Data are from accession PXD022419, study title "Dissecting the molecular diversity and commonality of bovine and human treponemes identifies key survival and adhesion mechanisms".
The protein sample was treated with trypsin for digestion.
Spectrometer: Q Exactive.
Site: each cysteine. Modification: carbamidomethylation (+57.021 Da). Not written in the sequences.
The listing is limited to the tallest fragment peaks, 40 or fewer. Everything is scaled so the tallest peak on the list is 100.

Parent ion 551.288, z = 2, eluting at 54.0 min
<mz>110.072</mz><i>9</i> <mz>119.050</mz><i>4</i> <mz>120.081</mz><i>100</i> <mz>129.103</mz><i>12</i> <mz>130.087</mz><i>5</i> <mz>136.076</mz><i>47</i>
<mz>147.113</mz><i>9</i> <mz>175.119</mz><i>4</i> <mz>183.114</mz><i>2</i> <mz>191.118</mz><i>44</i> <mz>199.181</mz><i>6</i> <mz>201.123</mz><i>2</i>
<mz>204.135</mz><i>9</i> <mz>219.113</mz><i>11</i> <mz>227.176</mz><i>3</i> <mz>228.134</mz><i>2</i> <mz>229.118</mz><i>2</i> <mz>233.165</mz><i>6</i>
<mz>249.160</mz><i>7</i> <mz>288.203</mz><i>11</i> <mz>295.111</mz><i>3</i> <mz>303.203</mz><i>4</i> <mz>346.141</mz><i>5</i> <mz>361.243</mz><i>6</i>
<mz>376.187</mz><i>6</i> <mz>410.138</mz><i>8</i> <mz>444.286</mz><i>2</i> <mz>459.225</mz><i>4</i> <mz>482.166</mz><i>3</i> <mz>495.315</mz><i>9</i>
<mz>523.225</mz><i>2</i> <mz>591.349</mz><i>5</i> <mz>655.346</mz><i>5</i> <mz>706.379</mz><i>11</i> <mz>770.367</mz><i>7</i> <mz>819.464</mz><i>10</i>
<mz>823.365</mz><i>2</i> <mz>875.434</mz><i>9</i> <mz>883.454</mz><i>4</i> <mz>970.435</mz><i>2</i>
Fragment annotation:
147.113: y1
361.243: y3
655.346: y5
770.367: y6
883.454: y7
219.113: b2
129.103: y1-H2O
130.087: y1-NH3
591.349: y5-CH4SO
706.379: y6-CH4SO
819.464: y7-CH4SO
191.118: a2
201.123: internal ID-CO
229.118: internal ID
295.111: internal FM[+15.9949]
376.187: internal FID
410.138: internal DFM[+15.9949]
120.081: imm(F)
Assignment: AFIDFM[+15.9949]LTK
Assignment confidence: 99%
Formula: C52H80N10O14S
Share of listed intensity explained: 62%
Backbone bonds with an ion: 5 of 8
Precursor neutral mass: 1100.561 Da